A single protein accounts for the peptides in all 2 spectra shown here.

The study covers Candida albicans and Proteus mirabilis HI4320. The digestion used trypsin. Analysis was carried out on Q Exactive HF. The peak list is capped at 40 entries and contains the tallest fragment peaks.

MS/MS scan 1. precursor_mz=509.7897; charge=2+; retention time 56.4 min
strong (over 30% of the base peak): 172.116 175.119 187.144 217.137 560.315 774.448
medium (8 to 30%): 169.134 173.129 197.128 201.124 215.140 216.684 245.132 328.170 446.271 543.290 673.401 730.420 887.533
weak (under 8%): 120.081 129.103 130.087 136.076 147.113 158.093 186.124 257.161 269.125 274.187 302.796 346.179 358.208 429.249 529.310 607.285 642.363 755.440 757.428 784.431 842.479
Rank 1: MLTINATVR - near certain
Peak annotations:
- a2, 217.137
- y7, 774.448
- y5, 560.315
- y1, 175.119
- internal-LT-CO, 187.144
- y6, 673.401
- b2, 245.132
- y5-NH3, 543.290
- y4, 446.271
- y8, 887.533
- internal-LT, 215.140
- internal-TV-CO, 173.129
- b3-H2O, 328.170
- internal-TV, 201.124
- internal-LT-H2O, 197.128
- y1-NH3, 158.093
- b3, 346.179
- y2-NH3, 257.161
- y3-NH3, 358.208
- y7-NH3, 757.428
- y2, 274.187
- y4-NH3, 429.249

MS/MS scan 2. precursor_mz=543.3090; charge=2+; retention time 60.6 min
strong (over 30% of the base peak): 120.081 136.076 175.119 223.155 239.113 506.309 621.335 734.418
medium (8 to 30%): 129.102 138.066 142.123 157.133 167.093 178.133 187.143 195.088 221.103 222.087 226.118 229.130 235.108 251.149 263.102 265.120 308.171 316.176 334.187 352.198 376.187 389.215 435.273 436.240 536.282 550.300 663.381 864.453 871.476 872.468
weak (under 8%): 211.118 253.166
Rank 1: ITHIDFLRA - near certain
Peak annotations:
- y6, 734.418
- y5, 621.335
- y4, 506.309
- internal-HI-CO, 223.155
- internal-TH, 239.113
- immonium F, 120.081
- y7, 871.476
- b3, 352.198
- internal-HI, 251.149
- b3-H2O, 334.187
- y2-NH3, 229.130
- a2, 187.143
- internal-TH-H2O, 221.103
- internal-DF, 263.102
- internal-IDF, 376.187
- y7^2+, 436.240
- internal-DF-CO, 235.108
- internal-TH-CO, 211.118

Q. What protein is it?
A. Large ribosomal subunit protein bL25 (rplY, B4ET93, Proteus mirabilis).

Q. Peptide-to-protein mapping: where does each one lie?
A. MLTINATVR (1-9), ITHIDFLRA (86-94).

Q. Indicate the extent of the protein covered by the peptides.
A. Coverage: 18 of 94 residues, 19%.